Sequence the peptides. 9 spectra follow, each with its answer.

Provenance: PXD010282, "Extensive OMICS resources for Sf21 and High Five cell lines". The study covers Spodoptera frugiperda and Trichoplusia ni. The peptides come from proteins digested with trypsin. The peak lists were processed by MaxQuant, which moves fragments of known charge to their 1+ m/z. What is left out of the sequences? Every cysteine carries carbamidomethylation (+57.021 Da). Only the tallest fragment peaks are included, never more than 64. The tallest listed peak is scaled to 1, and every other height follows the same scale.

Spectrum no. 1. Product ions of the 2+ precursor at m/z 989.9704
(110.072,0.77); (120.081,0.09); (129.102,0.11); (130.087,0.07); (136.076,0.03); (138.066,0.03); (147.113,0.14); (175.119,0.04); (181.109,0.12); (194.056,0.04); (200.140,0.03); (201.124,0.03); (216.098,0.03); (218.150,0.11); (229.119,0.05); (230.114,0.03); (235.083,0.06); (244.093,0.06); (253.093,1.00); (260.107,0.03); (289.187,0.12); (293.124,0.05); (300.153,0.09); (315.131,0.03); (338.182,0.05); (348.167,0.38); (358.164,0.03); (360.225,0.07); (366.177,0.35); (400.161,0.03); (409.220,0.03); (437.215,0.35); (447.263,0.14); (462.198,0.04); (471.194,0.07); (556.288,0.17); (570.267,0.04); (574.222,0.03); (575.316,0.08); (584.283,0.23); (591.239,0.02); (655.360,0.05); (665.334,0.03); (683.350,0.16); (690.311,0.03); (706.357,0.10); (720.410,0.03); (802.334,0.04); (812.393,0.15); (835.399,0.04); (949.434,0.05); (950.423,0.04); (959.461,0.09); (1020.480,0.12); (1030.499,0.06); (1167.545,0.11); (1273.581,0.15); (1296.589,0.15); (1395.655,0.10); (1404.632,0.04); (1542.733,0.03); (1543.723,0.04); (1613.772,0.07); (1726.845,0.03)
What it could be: {"HDIAFVEFANEMQSAAAK": 0.99}
Mass error: +0.4 ppm | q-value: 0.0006
Interpreted peaks:
* 110.072 = imm(H)
* 120.081 = imm(F)
* 129.102 = y1-H2O
* 130.087 = y1-NH3
* 147.113 = y1
* 200.140 = y2-H2O
* 201.124 = y2-NH3
* 216.098 = int(QS)
* 218.150 = y2
* 229.119 = int(DI)
* 230.114 = int(SAA)
* 235.083 = b2-H2O
* 244.093 = int(NE)
* 253.093 = b2
* 260.107 = int(MQ)
* 289.187 = y3
* 300.153 = int(DIA)
* 315.131 = int(ANE)
* 338.182 = a3
* 348.167 = b3-H2O
* 360.225 = y4
* 366.177 = b3
* 409.220 = a4
* 437.215 = b4
* 462.198 = int(EFAN)
* 556.288 = a5
* 575.316 = y6
* 584.283 = b5
* 655.360 = a6
* 665.334 = b6-H2O
* 683.350 = b6
* 706.357 = y7
* 812.393 = b7
* 835.399 = y8
* 949.434 = y9
* 959.461 = b8
* 1020.480 = y10
* 1030.499 = b9
* 1167.545 = y11
* 1273.581 = b11
* 1296.589 = y12
* 1395.655 = y13
* 1404.632 = b12
* 1542.733 = y14
* 1613.772 = y15
* 1726.845 = y16

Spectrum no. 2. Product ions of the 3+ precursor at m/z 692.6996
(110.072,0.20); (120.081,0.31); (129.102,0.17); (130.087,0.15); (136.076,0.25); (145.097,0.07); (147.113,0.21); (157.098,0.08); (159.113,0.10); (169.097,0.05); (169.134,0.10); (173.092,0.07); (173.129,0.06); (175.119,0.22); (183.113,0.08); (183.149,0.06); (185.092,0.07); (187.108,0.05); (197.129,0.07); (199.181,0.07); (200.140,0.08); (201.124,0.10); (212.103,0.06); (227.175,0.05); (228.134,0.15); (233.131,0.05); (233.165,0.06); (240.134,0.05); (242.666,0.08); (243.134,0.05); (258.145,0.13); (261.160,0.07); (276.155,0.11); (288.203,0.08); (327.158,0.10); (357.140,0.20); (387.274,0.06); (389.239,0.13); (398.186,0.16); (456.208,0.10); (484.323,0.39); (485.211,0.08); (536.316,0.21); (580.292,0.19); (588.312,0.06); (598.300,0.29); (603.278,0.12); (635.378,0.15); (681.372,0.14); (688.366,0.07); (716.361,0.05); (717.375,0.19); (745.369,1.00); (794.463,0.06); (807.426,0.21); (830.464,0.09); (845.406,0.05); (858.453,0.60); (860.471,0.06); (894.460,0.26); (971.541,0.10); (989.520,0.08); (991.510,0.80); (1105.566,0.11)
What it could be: {"M[Oxidation]IHSLFIINPSGDVFLEK": 0.99}
Mass error: +0.4 ppm | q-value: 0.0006
Interpreted peaks:
* 110.072 = imm(H)
* 120.081 = imm(F)
* 129.102 = y1-H2O
* 130.087 = y1-NH3
* 147.113 = y1
* 157.098 = int(PS-CO)
* 173.129 = int(SL-CO)
* 183.113 = int(SL-H2O)
* 185.092 = int(PS)
* 197.129 = b2-CH4SO
* 199.181 = int(II-CO)
* 200.140 = int(IN-CO)
* 201.124 = int(SL)
* 212.103 = int(NP)
* 227.175 = int(II)
* 228.134 = int(IN)
* 233.131 = a2
* 233.165 = int(LF-CO)
* 243.134 = int(LE)
* 258.145 = y2-H2O
* 261.160 = int(LF)
* 276.155 = y2
* 357.140 = int(PSGD)
* 389.239 = y3
* 398.186 = b3
* 456.208 = int(PSGDV)
* 580.292 = b5-H2O
* 598.300 = b5
* 603.278 = int(PSGDVF)
* 635.378 = y5
* 681.372 = b6-CH4SO
* 717.375 = a6
* 745.369 = b6
* 807.426 = y7
* 830.464 = a7
* 858.453 = b7
* 894.460 = y8
* 971.541 = b8
* 991.510 = y9

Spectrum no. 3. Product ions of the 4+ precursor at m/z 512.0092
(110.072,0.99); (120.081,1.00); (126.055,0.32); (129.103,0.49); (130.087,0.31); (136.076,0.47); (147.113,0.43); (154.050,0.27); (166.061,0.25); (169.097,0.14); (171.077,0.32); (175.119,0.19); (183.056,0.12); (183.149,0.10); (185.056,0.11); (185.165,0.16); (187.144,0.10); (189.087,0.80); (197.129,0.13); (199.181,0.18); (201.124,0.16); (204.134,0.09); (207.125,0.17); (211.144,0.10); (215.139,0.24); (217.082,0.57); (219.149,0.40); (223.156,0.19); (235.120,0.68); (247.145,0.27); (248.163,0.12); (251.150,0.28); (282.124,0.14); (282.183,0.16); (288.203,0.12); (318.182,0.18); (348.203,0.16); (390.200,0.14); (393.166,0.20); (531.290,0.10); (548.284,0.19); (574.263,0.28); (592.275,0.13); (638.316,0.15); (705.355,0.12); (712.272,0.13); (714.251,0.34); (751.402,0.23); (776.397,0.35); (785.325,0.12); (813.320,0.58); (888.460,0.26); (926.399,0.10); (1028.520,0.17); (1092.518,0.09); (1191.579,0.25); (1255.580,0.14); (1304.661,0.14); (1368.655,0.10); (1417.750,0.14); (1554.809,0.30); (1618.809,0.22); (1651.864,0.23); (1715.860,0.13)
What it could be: {"SEIPHLLYGM[Oxidation]HLENFTK": 0.99}
Mass error: -0.5 ppm | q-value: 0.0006
Interpreted peaks:
* 110.072 = imm(H)
* 120.081 = imm(F)
* 129.103 = y1-H2O
* 130.087 = y1-NH3
* 136.076 = imm(Y)
* 147.113 = y1
* 189.087 = a2
* 217.082 = b2
* 248.163 = y2
* 348.203 = int(IPH)
* 638.316 = y5
* 751.402 = y6
* 888.460 = y7
* 1028.520 = y9-CH4SO
* 1092.518 = y9
* 1191.579 = y10-CH4SO
* 1255.580 = y10
* 1304.661 = y11-CH4SO
* 1368.655 = y11
* 1417.750 = y12-CH4SO
* 1554.809 = y13-CH4SO
* 1618.809 = y13
* 1651.864 = y14-CH4SO
* 1715.860 = y14

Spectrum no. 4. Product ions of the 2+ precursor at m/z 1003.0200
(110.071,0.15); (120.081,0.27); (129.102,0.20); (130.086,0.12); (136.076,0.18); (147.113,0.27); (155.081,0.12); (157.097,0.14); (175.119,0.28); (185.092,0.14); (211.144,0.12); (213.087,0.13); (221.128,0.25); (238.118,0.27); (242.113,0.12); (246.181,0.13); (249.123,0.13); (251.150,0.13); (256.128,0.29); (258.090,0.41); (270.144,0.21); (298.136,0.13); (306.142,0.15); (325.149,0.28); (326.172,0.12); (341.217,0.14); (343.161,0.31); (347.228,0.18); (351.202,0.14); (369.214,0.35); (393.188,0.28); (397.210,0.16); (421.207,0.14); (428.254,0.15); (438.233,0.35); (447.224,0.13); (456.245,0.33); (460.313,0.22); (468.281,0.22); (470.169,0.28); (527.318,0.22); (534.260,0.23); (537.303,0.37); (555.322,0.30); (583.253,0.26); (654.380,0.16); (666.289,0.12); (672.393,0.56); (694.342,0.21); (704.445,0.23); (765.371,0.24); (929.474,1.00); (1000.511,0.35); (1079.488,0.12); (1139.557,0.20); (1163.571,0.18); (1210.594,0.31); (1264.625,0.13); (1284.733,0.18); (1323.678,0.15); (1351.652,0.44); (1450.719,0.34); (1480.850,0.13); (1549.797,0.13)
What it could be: {"SPGTLVVSTYAPCPDITVK": 0.99}
Mass error: +0.8 ppm | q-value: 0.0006
Interpreted peaks:
* 129.102 = y1-H2O
* 130.086 = y1-NH3
* 136.076 = imm(Y)
* 147.113 = y1
* 155.081 = int(PG)
* 157.097 = a2
* 185.092 = b2
* 213.087 = int(PD)
* 238.118 = int(PGT-H2O)
* 242.113 = b3
* 246.181 = y2
* 256.128 = int(PGT)
* 258.090 = int(PC)
* 325.149 = b4-H2O
* 326.172 = int(PDI)
* 343.161 = b4
* 347.228 = y3
* 369.214 = int(PGTL)
* 438.233 = b5-H2O
* 456.245 = b5
* 460.313 = y4
* 468.281 = int(PGTLV)
* 470.169 = int(PCPD)
* 537.303 = b6-H2O
* 583.253 = int(PCPDI)
* 654.380 = b7
* 672.393 = y6
* 929.474 = y8
* 1000.511 = y9
* 1163.571 = y10
* 1264.625 = y11
* 1351.652 = y12
* 1450.719 = y13
* 1549.797 = y14

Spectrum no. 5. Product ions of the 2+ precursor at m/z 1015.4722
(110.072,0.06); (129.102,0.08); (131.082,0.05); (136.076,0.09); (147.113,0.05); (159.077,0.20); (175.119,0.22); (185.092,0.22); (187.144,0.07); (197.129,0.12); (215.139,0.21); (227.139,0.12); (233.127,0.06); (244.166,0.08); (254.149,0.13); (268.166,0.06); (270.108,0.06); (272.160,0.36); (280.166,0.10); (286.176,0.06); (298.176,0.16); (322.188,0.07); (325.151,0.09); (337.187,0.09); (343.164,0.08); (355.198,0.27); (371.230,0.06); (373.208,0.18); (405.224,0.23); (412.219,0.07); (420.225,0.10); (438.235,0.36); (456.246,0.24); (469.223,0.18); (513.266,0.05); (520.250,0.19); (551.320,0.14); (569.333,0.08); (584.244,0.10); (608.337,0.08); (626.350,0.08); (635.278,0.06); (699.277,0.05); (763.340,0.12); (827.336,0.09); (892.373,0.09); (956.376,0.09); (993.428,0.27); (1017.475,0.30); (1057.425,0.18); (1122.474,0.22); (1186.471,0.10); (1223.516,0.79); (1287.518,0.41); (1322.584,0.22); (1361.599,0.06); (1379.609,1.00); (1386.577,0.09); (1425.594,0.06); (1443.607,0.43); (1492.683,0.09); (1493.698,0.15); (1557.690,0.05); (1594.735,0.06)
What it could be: {"SALTTLGVTETEQDDM[Oxidation]FR": 0.99}
Mass error: -0.6 ppm | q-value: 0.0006
Interpreted peaks:
* 131.082 = a2
* 159.077 = b2
* 175.119 = y1
* 244.166 = a3
* 254.149 = b3-H2O
* 268.166 = int(ALT-H2O)
* 272.160 = b3
* 286.176 = int(ALT)
* 322.188 = y2
* 355.198 = b4-H2O
* 371.230 = int(TLGV)
* 373.208 = b4
* 405.224 = y3-CH4SO
* 456.246 = b5-H2O
* 469.223 = y3
* 520.250 = y4-CH4SO
* 569.333 = b6-H2O
* 626.350 = b7-H2O
* 635.278 = y5-CH4SO
* 699.277 = y5
* 763.340 = y6-CH4SO
* 827.336 = y6
* 956.376 = y7
* 993.428 = y8-CH4SO
* 1057.425 = y8
* 1122.474 = y9-CH4SO
* 1186.471 = y9
* 1223.516 = y10-CH4SO
* 1287.518 = y10
* 1322.584 = y11-CH4SO
* 1379.609 = y12-CH4SO
* 1386.577 = y11
* 1425.594 = y12-H2O
* 1443.607 = y12
* 1492.683 = y13-CH4SO
* 1493.698 = y13-CH4SO M+1

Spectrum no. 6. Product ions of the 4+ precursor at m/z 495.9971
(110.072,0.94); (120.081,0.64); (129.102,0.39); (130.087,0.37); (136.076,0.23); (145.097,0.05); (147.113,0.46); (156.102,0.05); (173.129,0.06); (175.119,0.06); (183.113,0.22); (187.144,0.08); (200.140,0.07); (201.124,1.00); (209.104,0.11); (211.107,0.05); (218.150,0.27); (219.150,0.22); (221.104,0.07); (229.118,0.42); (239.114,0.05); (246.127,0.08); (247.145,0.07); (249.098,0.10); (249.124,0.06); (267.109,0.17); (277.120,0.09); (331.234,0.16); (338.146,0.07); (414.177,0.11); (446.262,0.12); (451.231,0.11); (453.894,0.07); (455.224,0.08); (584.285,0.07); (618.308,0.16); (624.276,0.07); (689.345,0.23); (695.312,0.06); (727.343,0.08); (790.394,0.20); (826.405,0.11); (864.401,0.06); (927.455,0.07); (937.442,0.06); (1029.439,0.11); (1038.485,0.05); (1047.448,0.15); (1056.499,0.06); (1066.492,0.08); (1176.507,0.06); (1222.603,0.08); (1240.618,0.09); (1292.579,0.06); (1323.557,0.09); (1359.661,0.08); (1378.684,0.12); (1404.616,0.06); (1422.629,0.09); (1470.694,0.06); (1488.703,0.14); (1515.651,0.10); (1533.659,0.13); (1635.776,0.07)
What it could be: {"VEVFEHALEHTAGDDLAK": 0.99}
Mass error: +0.2 ppm | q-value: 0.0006
Interpreted peaks:
* 110.072 = imm(H)
* 120.081 = imm(F)
* 129.102 = y1-H2O
* 130.087 = y1-NH3
* 147.113 = y1
* 200.140 = y2-H2O
* 201.124 = a2
* 209.104 = int(HA)
* 211.107 = b2-H2O
* 218.150 = y2
* 219.150 = int(VF-CO)
* 221.104 = int(HT-H2O)
* 229.118 = b2
* 239.114 = int(HT)
* 247.145 = int(VF)
* 249.098 = int(EH-H2O)
* 249.124 = int(FE-CO)
* 267.109 = int(EH)
* 277.120 = int(FE)
* 331.234 = y3
* 338.146 = int(EHA)
* 414.177 = int(FEH)
* 446.262 = y4
* 451.231 = int(EHAL)
* 455.224 = b12^3
* 618.308 = y6
* 689.345 = y7
* 790.394 = y8
* 927.455 = y9
* 1038.485 = y10-H2O
* 1056.499 = y10
* 1222.603 = y12-H2O
* 1240.618 = y12
* 1359.661 = y13-H2O
* 1488.703 = y14-H2O
* 1635.776 = y15-H2O

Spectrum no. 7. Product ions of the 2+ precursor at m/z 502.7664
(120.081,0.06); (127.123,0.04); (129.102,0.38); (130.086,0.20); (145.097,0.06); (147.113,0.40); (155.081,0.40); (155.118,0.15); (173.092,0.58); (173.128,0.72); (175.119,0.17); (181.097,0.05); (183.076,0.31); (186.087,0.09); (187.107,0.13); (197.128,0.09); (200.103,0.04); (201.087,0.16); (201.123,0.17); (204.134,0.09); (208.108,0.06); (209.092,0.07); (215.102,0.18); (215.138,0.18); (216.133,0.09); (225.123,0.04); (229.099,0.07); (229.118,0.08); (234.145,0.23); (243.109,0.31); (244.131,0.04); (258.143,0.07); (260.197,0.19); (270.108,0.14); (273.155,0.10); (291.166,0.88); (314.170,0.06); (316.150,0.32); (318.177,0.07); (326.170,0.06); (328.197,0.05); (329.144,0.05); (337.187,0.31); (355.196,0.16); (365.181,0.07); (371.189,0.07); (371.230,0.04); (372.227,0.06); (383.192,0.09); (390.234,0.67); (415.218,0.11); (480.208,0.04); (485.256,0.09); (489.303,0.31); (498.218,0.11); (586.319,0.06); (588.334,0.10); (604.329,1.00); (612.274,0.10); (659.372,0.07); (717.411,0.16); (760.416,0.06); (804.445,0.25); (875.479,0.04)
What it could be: {"EASIDVVGSK": 0.99}
Mass error: -0.3 ppm | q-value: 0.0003
Interpreted peaks:
* 129.102 = y1-H2O
* 130.086 = y1-NH3
* 147.113 = y1
* 173.092 = a2
* 173.128 = int(SI-CO)
* 183.076 = b2-H2O
* 187.107 = int(DV-CO)
* 201.087 = b2
* 201.123 = int(SI)
* 215.102 = int(DV)
* 216.133 = y2-H2O
* 229.118 = int(ID)
* 234.145 = y2
* 270.108 = b3-H2O
* 273.155 = y3-H2O
* 291.166 = y3
* 314.170 = int(DVV)
* 316.150 = int(SID)
* 371.189 = int(DVVG)
* 372.227 = y4-H2O
* 383.192 = b4-H2O
* 390.234 = y4
* 415.218 = int(SIDV)
* 489.303 = y5
* 498.218 = b5-H2O
* 586.319 = y6-H2O
* 604.329 = y6
* 717.411 = y7
* 804.445 = y8
* 875.479 = y9

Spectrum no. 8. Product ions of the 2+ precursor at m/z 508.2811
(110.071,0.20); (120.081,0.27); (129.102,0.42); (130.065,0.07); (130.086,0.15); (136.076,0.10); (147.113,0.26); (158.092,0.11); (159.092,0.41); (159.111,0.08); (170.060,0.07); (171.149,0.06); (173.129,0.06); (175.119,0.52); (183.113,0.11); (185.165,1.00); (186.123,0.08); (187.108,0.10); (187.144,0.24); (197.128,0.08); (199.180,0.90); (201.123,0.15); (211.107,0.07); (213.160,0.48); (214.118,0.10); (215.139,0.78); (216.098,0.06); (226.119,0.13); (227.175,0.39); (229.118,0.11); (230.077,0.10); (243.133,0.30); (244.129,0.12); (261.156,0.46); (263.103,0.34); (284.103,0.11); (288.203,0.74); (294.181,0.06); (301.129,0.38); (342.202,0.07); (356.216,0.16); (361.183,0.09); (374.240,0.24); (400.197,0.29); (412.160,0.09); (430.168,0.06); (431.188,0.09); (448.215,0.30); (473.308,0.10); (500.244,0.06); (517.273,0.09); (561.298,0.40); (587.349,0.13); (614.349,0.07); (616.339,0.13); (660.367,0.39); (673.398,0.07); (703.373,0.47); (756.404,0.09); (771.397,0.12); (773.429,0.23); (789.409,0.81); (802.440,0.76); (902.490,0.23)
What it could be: {"LEWNVINK": 0.99}
Mass error: -2.1 ppm | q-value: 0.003
Interpreted peaks:
* 129.102 = y1-H2O
* 130.086 = y1-NH3
* 147.113 = y1
* 159.092 = imm(W)
* 215.139 = a2
* 243.133 = b2
* 244.129 = y2-NH3
* 261.156 = y2
* 294.181 = y5^2
* 374.240 = y3
* 400.197 = int(WNV)
* 473.308 = y4
* 587.349 = y5
* 756.404 = y6-NH3
* 773.429 = y6

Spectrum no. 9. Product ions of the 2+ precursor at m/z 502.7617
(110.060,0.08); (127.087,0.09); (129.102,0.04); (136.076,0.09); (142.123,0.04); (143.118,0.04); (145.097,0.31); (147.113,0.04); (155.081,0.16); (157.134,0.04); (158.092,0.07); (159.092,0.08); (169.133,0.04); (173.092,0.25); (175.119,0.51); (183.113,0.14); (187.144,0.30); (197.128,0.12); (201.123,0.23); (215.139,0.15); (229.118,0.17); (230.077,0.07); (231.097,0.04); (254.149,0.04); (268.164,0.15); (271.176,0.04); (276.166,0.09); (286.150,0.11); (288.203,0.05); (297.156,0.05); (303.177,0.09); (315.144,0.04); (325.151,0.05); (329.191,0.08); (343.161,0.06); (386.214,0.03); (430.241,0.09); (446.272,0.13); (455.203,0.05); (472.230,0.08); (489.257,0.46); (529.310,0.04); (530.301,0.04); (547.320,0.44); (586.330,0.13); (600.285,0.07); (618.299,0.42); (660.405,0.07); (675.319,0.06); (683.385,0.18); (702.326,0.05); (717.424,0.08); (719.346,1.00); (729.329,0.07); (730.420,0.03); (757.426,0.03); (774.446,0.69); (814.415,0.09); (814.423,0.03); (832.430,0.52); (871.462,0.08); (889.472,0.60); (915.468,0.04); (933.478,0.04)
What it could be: {"ATLTEWQR": 0.99}
Mass error: +0.2 ppm | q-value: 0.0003
Interpreted peaks:
* 145.097 = a2
* 155.081 = b2-H2O
* 158.092 = y1-NH3
* 159.092 = imm(W)
* 173.092 = b2
* 175.119 = y1
* 187.144 = int(TL-CO)
* 197.128 = int(TL-H2O)
* 215.139 = int(TL)
* 231.097 = int(TE)
* 268.164 = b3-H2O
* 286.150 = y2-NH3
* 303.177 = y2
* 315.144 = int(WQ)
* 472.230 = y3-NH3
* 489.257 = y3
* 600.285 = y4-H2O
* 618.299 = y4
* 702.326 = y5-NH3
* 719.346 = y5
* 814.423 = y6-H2O
* 832.430 = y6
* 915.468 = y7-H2O
* 933.478 = y7